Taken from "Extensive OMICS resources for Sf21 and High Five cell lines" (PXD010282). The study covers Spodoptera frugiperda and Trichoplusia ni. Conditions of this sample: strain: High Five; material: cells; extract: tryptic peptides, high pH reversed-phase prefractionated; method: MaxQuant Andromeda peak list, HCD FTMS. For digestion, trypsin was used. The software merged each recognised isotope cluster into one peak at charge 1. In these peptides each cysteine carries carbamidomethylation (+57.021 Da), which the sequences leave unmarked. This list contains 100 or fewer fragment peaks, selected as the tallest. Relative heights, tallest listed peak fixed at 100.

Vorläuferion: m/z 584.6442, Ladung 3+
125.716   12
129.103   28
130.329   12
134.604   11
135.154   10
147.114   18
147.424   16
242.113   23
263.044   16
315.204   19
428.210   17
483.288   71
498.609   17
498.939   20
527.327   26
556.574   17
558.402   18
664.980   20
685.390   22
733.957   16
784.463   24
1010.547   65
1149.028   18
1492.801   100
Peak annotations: 147.114 y1 +K | 315.204 y3 +PA | 483.288 y5 +PA | 685.390 y7 +TT | 784.463 y8 +V | 1010.547 y10 +PE | 1492.801 y15 | 428.210 b5 | 129.103 y1-H2O | 242.113 b3-H2O
Peptide call: ASTPAGKEPEVTTPAPAK
Conf.: 90%
Formula: C76H126N20O27
Precursor error: +0.4 ppm
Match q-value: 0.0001
From protein: Mortality factor 4-like protein 1 (LOC113503616, A0A7E5WM95)
Position in protein: 125-142
Organism: Trichoplusia ni
Order not shown by the fragments: A1-T3, P4-A5, G6-E8, P9-E10, P14-A15, P16-A17